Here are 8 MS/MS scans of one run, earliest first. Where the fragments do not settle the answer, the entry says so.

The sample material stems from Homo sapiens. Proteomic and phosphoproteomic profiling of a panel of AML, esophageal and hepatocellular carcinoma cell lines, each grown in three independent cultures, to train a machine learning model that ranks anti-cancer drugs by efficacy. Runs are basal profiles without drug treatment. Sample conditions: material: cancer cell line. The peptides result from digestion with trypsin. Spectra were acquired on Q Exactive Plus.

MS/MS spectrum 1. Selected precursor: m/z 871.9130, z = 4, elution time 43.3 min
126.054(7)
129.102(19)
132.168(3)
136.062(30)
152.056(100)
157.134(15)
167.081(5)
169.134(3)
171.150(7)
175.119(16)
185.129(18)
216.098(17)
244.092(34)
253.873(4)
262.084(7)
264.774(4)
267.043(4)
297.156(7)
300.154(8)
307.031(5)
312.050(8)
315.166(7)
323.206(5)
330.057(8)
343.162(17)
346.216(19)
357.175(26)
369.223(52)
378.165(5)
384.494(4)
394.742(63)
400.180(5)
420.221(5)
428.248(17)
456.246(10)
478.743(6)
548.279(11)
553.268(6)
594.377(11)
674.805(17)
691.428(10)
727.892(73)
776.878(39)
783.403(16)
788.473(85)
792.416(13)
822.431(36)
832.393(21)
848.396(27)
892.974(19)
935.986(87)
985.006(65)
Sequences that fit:
1. IADGVNEINTENM[Oxidation]VSSIEPEKQDS[Phospho]PPPKPPR	0.90
Share of listed intensity explained: 61%; Protein's organism: Homo sapiens
Fragment ions: 157.134 = a2; 175.119 = y1; 185.129 = b2; 216.098 = NT internal; 244.092 = NE internal; 262.084 = NM[Oxidation] internal; 300.154 = b3; 323.206 = PPK internal; 343.162 = VNE internal; 346.216 = y6++; 357.175 = b4; 369.223 = y3; 394.742 = y7++; 400.180 = GVNE internal; 428.248 = a5; 456.246 = b5; 553.268 = b6-NH3; 594.377 = y5; 691.428 = y6; 727.892 = y13-H3PO4++; 776.878 = y13++; 788.473 = y7; 792.416 = y14-H3PO4++; 832.393 = y14-H2O++; 935.986 = y17-H3PO4++

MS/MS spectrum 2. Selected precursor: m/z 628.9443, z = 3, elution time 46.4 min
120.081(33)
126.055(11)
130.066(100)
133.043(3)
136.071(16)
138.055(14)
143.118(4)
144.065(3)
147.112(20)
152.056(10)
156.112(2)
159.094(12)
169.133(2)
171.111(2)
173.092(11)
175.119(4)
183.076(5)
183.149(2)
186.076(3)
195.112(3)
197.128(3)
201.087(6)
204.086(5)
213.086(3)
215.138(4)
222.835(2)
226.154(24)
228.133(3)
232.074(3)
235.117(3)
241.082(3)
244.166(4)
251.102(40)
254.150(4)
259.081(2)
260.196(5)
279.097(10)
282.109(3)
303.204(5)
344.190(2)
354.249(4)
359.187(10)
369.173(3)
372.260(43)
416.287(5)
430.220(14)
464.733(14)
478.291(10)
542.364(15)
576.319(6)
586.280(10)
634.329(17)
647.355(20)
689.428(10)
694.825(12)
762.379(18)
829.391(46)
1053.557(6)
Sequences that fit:
1. KQEAESWS[Phospho]PDAC[Carbamidomethyl]LGVK	0.85
2. KQEAES[Phospho]WSPDAC[Carbamidomethyl]LGVK	0.10
Share of listed intensity explained: 25%; Protein's organism: Homo sapiens
Fragment ions for the leading candidate: 120.081 = b2-H2O++; 133.043 = immonium C(cam); 147.112 = y1; 159.094 = immonium W; 303.204 = y3; 369.173 = b3-NH3; 416.287 = y4; 430.220 = y8++; 464.733 = y9-H3PO4++; 576.319 = y5; 586.280 = b5; 647.355 = y6; 762.379 = y7

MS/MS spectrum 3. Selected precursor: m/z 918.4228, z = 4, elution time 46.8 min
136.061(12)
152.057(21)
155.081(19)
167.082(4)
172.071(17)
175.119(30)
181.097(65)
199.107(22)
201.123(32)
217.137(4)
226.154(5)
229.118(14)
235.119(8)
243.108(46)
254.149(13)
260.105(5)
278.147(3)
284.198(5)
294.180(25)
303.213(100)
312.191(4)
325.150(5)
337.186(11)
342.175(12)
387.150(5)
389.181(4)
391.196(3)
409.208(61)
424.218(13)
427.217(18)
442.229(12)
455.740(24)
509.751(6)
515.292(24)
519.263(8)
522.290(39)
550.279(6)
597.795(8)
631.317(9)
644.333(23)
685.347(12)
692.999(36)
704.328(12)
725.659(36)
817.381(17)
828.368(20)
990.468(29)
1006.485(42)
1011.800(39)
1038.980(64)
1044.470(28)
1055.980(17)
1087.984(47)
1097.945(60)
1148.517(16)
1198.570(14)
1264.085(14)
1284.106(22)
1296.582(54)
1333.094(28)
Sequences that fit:
1. DLPTIPGVTSPSSDEPPM[Oxidation]EASQSHLRNS[Phospho]PEDKR	0.60
2. DLPTIPGVTSPSSDEPPM[Oxidation]EASQS[Phospho]HLRNSPEDKR	0.15
3. DLPTIPGVTSPSSDEPPM[Oxidation]EAS[Phospho]QSHLRNSPEDKR	0.15
Protein's organism: Homo sapiens
Fragment ions for the leading candidate: 155.081 = PG internal; 175.119 = y1; 181.097 = PT-H2O internal; 199.107 = PT internal; 201.123 = a2; 229.118 = b2; 254.149 = PGV internal; 294.180 = LPT-H2O internal; 303.213 = y2; 312.191 = LPT internal; 387.150 = PSSD internal; 409.208 = b4-H2O; 427.217 = b4; 442.229 = PGVTS internal; 522.290 = b5-H2O; 644.333 = y5; 725.659 = y18+++; 817.381 = y13++; 990.468 = y17-H3PO4++; 1044.470 = y28+++; 1055.980 = y18-CH4SO++; 1087.984 = y18++; 1296.582 = y23-H3PO4++

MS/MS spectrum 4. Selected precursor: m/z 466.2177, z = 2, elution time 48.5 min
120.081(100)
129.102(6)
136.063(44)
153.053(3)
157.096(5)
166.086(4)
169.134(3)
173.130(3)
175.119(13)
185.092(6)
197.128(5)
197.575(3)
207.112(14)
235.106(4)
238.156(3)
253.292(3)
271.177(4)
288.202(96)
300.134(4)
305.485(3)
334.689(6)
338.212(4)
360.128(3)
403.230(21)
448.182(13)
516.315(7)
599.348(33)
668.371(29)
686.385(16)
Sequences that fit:
1. FST[Phospho]IDLR	0.95
Share of listed intensity explained: 67%; Protein's organism: Homo sapiens
Fragment ions: 120.081 = immonium F; 175.119 = y1; 207.112 = a2; 235.106 = b2; 271.177 = y2-NH3; 288.202 = y2; 403.230 = y3; 516.315 = y4; 599.348 = y5-H3PO4; 686.385 = y6-H3PO4

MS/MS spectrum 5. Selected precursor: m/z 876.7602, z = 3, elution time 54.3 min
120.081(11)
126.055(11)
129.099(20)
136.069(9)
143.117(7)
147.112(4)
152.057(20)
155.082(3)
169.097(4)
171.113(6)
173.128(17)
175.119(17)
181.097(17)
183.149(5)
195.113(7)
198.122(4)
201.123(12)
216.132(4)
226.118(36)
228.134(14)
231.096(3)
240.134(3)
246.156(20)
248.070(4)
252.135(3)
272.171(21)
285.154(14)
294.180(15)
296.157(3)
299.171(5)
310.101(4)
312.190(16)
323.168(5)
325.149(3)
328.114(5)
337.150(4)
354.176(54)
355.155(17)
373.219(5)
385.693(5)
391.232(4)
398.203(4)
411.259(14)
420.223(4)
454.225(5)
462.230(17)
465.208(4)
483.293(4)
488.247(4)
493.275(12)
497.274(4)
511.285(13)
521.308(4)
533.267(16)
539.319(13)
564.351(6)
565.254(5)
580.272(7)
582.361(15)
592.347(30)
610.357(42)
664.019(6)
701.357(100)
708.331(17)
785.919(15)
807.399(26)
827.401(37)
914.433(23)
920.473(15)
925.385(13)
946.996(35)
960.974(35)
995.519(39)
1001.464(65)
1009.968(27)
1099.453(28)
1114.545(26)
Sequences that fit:
1. GAAPTLVPQQPEQVLSSGS[Phospho]PAASEAR	0.99
Share of listed intensity explained: 65%; Protein's organism: Homo sapiens
Fragment ions: 169.097 = AP internal; 173.128 = LS-CO internal; 175.119 = y1; 198.122 = PQ-CO internal; 201.123 = LS internal; 226.118 = PQ internal; 228.134 = QV internal; 240.134 = AAP internal; 246.156 = y2; 294.180 = PTL-H2O internal; 312.190 = PTL internal; 354.176 = PQQ internal; 385.693 = y8-H3PO4++; 398.203 = b5; 411.259 = PTLV internal; 462.230 = y4; 483.293 = a6; 493.275 = b6-H2O; 511.285 = b6; 533.267 = y5; 580.272 = PQQPE internal; 582.361 = a7; 592.347 = b7-H2O; 610.357 = b7; 701.357 = y7; 708.331 = PQQPEQ internal; 827.401 = y9-H3PO4; 914.433 = y10-H3PO4; 925.385 = y9; 960.974 = y19-H3PO4++; 1001.464 = y11-H3PO4; 1009.968 = y19++; 1099.453 = y11; 1114.545 = y12-H3PO4

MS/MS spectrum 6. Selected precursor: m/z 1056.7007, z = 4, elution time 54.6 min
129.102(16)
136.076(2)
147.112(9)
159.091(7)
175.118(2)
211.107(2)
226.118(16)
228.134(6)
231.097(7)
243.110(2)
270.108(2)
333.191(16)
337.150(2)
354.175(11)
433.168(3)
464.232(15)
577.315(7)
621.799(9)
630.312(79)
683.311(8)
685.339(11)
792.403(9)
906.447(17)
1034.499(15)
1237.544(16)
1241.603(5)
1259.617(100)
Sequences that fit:
1. YGTELNQGDMKPPS[Phospho]YDSDEGNETEVQPQQNSQLMWK	0.35
2. YGTELNQGDMKPPSYDS[Phospho]DEGNETEVQPQQNSQLMWK	0.35
3. YGTELNQGDMKPPSYDSDEGNET[Phospho]EVQPQQNSQLMWK	0.15
Protein's organism: Homo sapiens
Fragment ions for the leading candidate: 129.102 = y1-H2O; 136.076 = immonium Y; 147.112 = y1; 159.091 = immonium W; 226.118 = QP internal; 228.134 = LN internal; 231.097 = TE internal; 243.110 = NQ internal; 333.191 = y2; 354.175 = QPQ internal; 433.168 = b4-H2O; 464.232 = y3; 577.315 = y4; 621.799 = y10-NH3++; 630.312 = y10++; 683.311 = PQQNSQ internal; 685.339 = y11-H2O++; 792.403 = y6; 906.447 = y7; 1034.499 = y8; 1237.544 = b11; 1241.603 = y10-H2O; 1259.617 = y10

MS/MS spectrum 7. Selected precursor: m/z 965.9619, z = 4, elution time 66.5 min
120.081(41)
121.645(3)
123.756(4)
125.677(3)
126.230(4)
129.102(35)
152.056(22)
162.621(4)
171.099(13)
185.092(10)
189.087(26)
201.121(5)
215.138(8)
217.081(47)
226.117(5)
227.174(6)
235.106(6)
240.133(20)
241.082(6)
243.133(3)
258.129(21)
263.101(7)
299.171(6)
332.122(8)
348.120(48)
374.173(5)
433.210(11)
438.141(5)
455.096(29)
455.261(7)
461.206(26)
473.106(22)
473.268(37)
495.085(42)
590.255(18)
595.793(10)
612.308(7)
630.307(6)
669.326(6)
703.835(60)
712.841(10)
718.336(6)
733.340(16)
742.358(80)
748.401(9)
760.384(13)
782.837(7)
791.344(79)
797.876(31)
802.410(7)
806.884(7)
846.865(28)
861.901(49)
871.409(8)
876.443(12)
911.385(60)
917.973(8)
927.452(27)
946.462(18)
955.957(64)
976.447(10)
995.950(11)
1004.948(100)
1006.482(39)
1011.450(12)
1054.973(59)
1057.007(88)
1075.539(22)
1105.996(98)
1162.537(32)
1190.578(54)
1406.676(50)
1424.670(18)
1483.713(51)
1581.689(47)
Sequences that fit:
1. SEMIEKPLFDFSLITTGIQEPQTDETRNS[Phospho]PTQK	0.80
2. SEMIEKPLFDFSLITTGIQEPQTDET[Phospho]RNSPTQK	0.10
Protein's organism: Homo sapiens
Fragment ions for the leading candidate: 120.081 = immonium F; 129.102 = y1-H2O; 189.087 = a2; 201.121 = SL internal; 215.138 = IT internal; 217.081 = b2; 226.117 = PQ internal; 227.174 = LI internal; 235.106 = FS internal; 243.133 = IE internal; 263.101 = FD internal; 299.171 = GIQ internal; 348.120 = b3; 374.173 = EMI internal; 433.210 = a4; 455.261 = y4-H2O; 461.206 = b4; 473.268 = y4; 590.255 = b5; 595.793 = b10++; 669.326 = b11++; 703.835 = b12-H2O++; 712.841 = b12++; 718.336 = b6; 742.358 = y13-H3PO4++; 760.384 = b13-H2O++; 782.837 = y13-NH3++; 791.344 = y13++; 806.884 = y14-H3PO4++; 846.865 = y14-H2O++; 876.443 = b15++; 911.385 = y15-NH3++; 917.973 = b16-H2O++; 927.452 = y16-H3PO4++; 946.462 = b17-H2O++; 955.957 = y17-H3PO4++; 976.447 = y16++; 995.950 = y17-H2O++; 1004.948 = y17++; 1006.482 = y18-H3PO4++; 1011.450 = y8; 1057.007 = y19-H3PO4++; 1075.539 = b9; 1105.996 = y19++; 1162.537 = y20++; 1190.578 = b10; 1406.676 = b12-H2O; 1424.670 = b12; 1483.713 = y13-H3PO4; 1581.689 = y13

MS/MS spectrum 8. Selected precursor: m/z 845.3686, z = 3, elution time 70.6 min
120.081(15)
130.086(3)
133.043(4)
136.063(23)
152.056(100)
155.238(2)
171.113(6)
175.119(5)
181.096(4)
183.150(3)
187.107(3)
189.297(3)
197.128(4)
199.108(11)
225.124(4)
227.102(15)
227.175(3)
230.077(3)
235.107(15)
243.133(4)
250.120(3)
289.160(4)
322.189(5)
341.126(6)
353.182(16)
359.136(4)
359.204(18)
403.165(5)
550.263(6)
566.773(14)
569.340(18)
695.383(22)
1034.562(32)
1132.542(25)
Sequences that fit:
1. [Gln->pyro-Glu]-QLQQS[Phospho]PTPTC[Carbamidomethyl]PTPELGS[Phospho]PLPSR	0.70
2. [Gln->pyro-Glu]-QLQQSPT[Phospho]PTC[Carbamidomethyl]PTPELGS[Phospho]PLPSR	0.10
Fragment ions for the leading candidate: 133.043 = immonium C(cam); 171.113 = LG internal; 175.119 = y1; 181.096 = PT-H2O internal; 197.128 = a2; 199.108 = PT internal; 225.124 = b2; 227.102 = PE internal; 243.133 = EL internal; 341.126 = PTC[Carbamidomethyl]-H2O internal; 353.182 = b3; 359.136 = PTC[Carbamidomethyl] internal; 359.204 = y3; 550.263 = b5-H3PO4; 566.773 = y10++; 569.340 = y5; 695.383 = y7-H3PO4; 1034.562 = y10-H3PO4; 1132.542 = y10